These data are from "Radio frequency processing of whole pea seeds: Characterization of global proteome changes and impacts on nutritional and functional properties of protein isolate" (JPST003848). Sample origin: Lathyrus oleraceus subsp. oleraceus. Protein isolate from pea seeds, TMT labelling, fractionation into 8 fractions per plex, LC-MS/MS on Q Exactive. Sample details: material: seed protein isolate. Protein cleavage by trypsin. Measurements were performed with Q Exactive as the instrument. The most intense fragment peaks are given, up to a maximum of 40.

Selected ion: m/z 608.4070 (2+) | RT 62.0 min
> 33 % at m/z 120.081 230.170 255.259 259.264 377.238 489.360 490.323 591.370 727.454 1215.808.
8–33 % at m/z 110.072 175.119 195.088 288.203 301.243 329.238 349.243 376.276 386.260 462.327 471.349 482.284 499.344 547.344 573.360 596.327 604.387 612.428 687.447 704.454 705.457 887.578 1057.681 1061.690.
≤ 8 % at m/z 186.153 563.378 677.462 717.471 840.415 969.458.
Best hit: [+229.1629]-VGLLDIK[+229.1629]
Posterior probability: 0.99
Competing matches: n/a
Modifications: a TMT 6/10/11-plex tag on the N-terminus and a TMT 6/10/11-plex tag on K7
Elemental formula: C51[13C]8H104N10[15N]2O14
Monoisotopic mass: 1214.8004 Da
Intensity explained: 38%
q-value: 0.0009
Protein: Late embryogenesis abundant protein ECP63-like domain-containing protein (KIW84_062107, A0A9D5A5D8)
Position in protein: 365-371
Organism: Pisum sativum
Residues the ladder does not order: none
Assigned peaks:
| m/z | ion |
|---|---|
| 376.276 | y1 |
| 489.360 | y2 |
| 604.387 | y3 |
| 717.471 | y4 |
| 887.578 | y6 |
| 329.238 | b1 |
| 386.260 | b2 |
| 499.344 | b3 |
| 612.428 | b4 |
| 727.454 | b5 |
| 301.243 | a1 |
| 471.349 | a3 |
| 1215.808 | p |
| 230.170 | cleaved tag |
Likely interfering peptide: [+229.1629]-FLTLFENENGHIR, 3+, precursor 607.00. Ions: y1 175.119, y2 288.203, y4 482.284, b2 490.323, b3 591.370, y5 596.327, b4 704.454